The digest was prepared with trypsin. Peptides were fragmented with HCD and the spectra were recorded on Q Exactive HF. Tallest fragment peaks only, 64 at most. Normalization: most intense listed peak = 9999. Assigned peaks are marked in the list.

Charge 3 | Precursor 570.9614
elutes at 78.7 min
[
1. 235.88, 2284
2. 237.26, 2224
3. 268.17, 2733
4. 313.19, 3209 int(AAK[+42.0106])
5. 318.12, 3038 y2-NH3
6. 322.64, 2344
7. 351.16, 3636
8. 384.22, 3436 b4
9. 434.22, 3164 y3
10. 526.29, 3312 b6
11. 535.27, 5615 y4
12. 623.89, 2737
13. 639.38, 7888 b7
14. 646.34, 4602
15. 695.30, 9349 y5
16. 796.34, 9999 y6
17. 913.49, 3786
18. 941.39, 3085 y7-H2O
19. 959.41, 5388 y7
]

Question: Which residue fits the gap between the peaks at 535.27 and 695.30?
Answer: The gap amounts to 160.03; the matching residue is cysteine (C) with carbamidomethylation at residue mass 160.03.

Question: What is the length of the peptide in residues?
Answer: Its length is 15 residues.

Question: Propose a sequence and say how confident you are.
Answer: AAAK[+42.0106]AALIYTC[+57.0215]TVC[+57.0215]R
Estimated confidence: 95%

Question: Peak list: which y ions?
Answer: y3, y4, y5, y6 and y7.

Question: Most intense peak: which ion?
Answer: It is y6 at m/z 796.34: the last 6 residues (TCTVCR), charge 1+.

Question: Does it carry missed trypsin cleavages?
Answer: No.